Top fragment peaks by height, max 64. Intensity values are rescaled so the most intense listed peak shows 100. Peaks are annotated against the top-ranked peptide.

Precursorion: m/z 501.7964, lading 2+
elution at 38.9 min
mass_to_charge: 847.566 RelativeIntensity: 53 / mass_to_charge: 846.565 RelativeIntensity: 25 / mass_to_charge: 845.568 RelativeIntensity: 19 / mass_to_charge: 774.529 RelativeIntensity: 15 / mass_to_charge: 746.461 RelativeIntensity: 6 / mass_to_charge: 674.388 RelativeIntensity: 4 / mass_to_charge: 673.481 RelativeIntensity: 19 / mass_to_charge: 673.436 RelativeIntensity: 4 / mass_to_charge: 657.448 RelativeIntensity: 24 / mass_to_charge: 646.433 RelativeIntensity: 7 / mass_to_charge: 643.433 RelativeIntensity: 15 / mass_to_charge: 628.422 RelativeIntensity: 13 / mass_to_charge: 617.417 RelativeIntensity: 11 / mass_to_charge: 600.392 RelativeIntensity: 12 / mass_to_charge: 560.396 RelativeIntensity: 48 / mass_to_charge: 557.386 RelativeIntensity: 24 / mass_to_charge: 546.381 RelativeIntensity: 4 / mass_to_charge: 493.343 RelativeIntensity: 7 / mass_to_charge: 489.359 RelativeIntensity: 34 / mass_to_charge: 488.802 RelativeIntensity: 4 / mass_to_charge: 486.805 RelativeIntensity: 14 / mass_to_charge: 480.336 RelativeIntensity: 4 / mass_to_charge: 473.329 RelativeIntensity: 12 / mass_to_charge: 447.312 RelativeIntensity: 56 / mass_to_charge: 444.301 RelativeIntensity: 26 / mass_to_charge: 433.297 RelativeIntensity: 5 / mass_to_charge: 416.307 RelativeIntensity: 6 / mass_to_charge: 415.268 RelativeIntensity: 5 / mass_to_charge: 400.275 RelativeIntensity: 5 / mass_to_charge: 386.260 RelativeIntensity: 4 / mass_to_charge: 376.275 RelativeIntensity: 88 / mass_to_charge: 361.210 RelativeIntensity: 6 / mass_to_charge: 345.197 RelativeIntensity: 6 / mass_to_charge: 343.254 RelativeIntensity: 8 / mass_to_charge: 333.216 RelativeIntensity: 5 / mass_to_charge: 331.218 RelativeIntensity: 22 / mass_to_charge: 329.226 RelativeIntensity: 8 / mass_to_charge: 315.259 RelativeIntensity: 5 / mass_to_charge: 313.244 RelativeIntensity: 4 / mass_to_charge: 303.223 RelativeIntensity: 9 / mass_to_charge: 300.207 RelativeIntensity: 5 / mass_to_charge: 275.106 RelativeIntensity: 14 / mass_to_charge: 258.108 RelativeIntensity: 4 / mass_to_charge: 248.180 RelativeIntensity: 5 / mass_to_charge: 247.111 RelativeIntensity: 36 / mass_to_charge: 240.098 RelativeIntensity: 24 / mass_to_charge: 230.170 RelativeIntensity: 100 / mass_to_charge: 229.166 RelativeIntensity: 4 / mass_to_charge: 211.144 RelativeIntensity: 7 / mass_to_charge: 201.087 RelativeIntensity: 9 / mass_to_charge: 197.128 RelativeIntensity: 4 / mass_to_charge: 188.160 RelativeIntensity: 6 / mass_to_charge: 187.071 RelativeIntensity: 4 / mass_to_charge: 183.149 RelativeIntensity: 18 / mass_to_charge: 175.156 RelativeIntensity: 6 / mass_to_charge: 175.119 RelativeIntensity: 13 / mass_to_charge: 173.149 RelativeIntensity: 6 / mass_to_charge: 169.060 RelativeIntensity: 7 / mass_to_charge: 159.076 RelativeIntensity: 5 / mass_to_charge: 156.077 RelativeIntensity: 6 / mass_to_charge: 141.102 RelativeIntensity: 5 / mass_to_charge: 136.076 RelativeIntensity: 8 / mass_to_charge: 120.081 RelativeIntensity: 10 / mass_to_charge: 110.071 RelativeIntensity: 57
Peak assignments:
- y1 +K(tmt), 376.275
- y2 +I, 489.359
- y3 +A, 560.396
- y4 +P, 657.448
- y4++, 329.226
- y6++ +TA, 415.268
- b2 +(ac)-MT, 275.106
- a2, 247.111
- cleaved tag, 230.170
Interpretation: (ac)-MTAPAIK(tmt)
Match confidence: confident, 99%
Modified residues: acetylation on the N-terminus and a TMT 6/10/11-plex tag on K7; Calculated monoisotopic mass: 1001.5782 Da; Mass error: +0.0 ppm; Matched intensity: 35%; Backbone bonds with an ion: 6 of 6; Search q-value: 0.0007; Species: Mus musculus; Observed mass: 1001.578 Da

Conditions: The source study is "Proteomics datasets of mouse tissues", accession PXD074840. Biological source: Mus musculus. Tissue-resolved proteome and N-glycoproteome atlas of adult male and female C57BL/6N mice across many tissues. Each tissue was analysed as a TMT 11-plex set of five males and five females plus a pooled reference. Protease for the digest: trypsin. Fragment spectra were generated by HCD and measured on Orbitrap Exploris 240.